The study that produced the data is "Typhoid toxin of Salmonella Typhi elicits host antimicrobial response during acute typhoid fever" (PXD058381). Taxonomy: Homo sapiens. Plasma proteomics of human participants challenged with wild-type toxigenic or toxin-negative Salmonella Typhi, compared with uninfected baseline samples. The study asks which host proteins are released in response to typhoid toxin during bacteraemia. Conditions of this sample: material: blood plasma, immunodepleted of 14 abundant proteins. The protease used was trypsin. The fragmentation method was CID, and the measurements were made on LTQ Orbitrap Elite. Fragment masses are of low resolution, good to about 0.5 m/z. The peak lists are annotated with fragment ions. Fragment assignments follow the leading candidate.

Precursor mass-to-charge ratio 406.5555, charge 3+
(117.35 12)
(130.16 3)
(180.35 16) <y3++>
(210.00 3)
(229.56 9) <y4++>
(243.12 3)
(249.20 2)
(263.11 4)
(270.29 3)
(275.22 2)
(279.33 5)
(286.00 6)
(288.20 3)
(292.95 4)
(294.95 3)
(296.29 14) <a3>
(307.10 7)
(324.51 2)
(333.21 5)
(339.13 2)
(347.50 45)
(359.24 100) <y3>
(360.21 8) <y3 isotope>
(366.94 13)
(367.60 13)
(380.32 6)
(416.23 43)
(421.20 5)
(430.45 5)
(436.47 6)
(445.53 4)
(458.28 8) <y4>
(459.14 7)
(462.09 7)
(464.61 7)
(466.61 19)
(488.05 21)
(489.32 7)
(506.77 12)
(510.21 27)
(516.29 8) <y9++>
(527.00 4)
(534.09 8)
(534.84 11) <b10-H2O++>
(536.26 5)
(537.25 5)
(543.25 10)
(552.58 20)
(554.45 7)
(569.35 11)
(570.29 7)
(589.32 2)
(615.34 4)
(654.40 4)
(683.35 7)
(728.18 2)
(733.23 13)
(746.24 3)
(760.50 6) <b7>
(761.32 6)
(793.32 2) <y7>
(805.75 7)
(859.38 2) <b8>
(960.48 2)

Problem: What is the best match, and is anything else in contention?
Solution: EGHTYATVVKL [fairly confident, 95%]

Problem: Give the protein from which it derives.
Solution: Sperm-associated antigen 17 (SPAG17, Q6Q759), residues 2090 to 2100.